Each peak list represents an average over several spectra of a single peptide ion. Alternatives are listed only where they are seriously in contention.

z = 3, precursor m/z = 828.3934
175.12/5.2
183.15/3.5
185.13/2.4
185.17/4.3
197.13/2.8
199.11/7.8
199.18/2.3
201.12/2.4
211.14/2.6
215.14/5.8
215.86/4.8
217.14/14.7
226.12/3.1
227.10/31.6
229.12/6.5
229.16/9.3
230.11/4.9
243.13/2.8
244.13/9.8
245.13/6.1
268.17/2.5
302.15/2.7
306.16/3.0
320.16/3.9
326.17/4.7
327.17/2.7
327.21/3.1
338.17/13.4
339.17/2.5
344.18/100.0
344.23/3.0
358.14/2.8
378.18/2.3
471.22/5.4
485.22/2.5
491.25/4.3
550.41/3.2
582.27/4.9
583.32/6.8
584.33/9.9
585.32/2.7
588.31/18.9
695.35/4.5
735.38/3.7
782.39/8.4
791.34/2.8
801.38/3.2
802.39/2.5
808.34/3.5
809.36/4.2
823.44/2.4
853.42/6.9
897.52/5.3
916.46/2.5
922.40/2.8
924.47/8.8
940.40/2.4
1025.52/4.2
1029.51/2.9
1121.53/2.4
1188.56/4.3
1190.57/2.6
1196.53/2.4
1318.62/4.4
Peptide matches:
* IMSSMFDGALIEYTAASLFEMR (0.99)
Modifications: none
Molecular formula: C110H171N25O34S3
Calculated mass: 2482.1582 Da
Bonds covered: 11 of 21
Order not shown by the fragments: I1-M2, S3-A9, L10-E12, F19-E20
Annotated peaks:
a(2): 217.14
y(8): 924.47
y(6): 782.39
y(7): 853.42
b(2): 245.13
y(1): 175.12
y(4): 582.27
y(5): 695.35
y(10): 1188.56
y(9): 1025.52
y(2): 306.16
b(9)-H2O: 922.40
y(5)-H2O++: 339.17
b(9): 940.40

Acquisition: Sample from Escherichia coli. Fragmentation = HCD.